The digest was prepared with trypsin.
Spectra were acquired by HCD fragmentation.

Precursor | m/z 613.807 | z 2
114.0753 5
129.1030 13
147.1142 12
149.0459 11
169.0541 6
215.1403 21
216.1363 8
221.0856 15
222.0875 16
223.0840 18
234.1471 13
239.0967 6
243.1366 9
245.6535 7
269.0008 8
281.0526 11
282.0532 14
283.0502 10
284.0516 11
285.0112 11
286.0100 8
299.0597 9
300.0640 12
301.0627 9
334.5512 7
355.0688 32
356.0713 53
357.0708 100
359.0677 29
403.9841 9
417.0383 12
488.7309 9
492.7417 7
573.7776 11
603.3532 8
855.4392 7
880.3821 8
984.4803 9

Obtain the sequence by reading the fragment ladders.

In neutral form, the 2+ precursor at m/z 613.807 has a mass of 1225.599 Da.

y series, read from the C-terminus, starting from water plus a proton (19.018):
y1 147.1142: +128.0964 = K
y2 234.1471: +87.0329 = S
y ion 603.3532: +369.2061 = a gap, left open
y ion 855.4392: +252.0860 = a gap that fits D + H (order open)
y ion 984.4803: +129.0411 = E
Remainder from the last y ion to MH+: 242.13 = a gap that fits E + L/I, or K + N (order open)

Take a proton (1.007) as the start and read the b series from the N-terminus:
b2 243.1366: +242.1293 = a gap that fits E + L/I, or K + N (order open)
b ion 880.3821: +637.2455 = a gap, left open
Taking water and the last b ion from MH+ leaves 328.21 = a gap, left open

Given the precursor mass, the b ion at 880.3821 and the y ion at 603.3532 break bonds that are 256.12 apart: maybe Q + Q
Given the precursor mass, the b ion at 880.3821 and the y ion at 234.1471 break bonds that are 113.08 apart: L/I

Combined: <242.1293>E<252.0860><256.12>LSK. These steps give only the mass of each gap. Leu and Ile weigh the same, so both are written L.

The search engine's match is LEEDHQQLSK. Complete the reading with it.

242.1293 Da is LE, whose residues add up to 242.127.
252.0860 Da is DH, whose residues add up to 252.086.
256.12 Da is QQ, whose residues add up to 256.117.
The whole peptide comes to 1225.594 Da, against 1225.599 measured.

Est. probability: 0.99
Assigned peaks: y1 +K = 147.11, y2 +S = 234.15, y5 +QQL = 603.35, y7 +DH = 855.44, y8 +E = 984.48, y8²⁺ = 492.74, b2 +LE = 243.14, b7 = 880.38, y1-H2O = 129.10, y2-H2O = 216.14, b8-NH3²⁺ = 488.73, a2 = 215.14